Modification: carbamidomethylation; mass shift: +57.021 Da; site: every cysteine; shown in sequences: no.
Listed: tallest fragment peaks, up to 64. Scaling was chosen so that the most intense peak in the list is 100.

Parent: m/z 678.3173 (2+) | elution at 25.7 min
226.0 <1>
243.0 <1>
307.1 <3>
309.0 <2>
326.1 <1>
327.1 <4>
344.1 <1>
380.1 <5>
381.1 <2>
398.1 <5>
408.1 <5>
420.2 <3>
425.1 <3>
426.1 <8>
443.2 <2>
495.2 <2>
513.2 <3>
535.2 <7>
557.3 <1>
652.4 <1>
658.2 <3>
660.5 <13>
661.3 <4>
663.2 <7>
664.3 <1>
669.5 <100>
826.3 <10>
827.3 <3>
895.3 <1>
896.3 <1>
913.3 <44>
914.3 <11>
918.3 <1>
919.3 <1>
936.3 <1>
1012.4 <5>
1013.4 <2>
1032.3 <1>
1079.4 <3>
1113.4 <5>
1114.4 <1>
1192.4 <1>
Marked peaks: y_2+ 307.1; y_3+ 420.2; y_4+ 535.2; y_5+ 663.2; y_6+ 826.3; y_7+ 913.3; y_8+ 1012.4; y_9+ 1113.4; b_2+ 243.0; b_3+ 344.1; b_4+ 443.2; b_2-NH3+ 226.0; b_3-NH3+ 327.1; b_4-H2O+ 425.1; b_4-NH3+ 426.1; b_5-NH3+ 513.2; b_8-H2O+ 918.3; b_8-NH3+ 919.3; precursor-H2O++ 669.5; y_5+ M+1 664.3; y_6+ M+1 827.3; y_7+ M+1 914.3; y_8+ M+1 1013.4; y_9+ M+1 1114.4
Proposed peptide: QNTVSYQDLCK
Probability: 0.99
Mods: only the fixed ones
Calculated mass: 1354.6187 Da
Error: +1.0 ppm
Cleavages seen: 8 of 10
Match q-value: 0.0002
Observed mass: 1354.620 Da
Residues whose order the peaks leave open: Q1-N2, C10-K11

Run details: Experimental condition: run type: standard; material: synthetic tryptic peptide pool. MS/MS on Orbitrap Fusion ETD, fragmentation by CID. Fragment tolerance: 0.5 m/z. Material: synthetic peptides.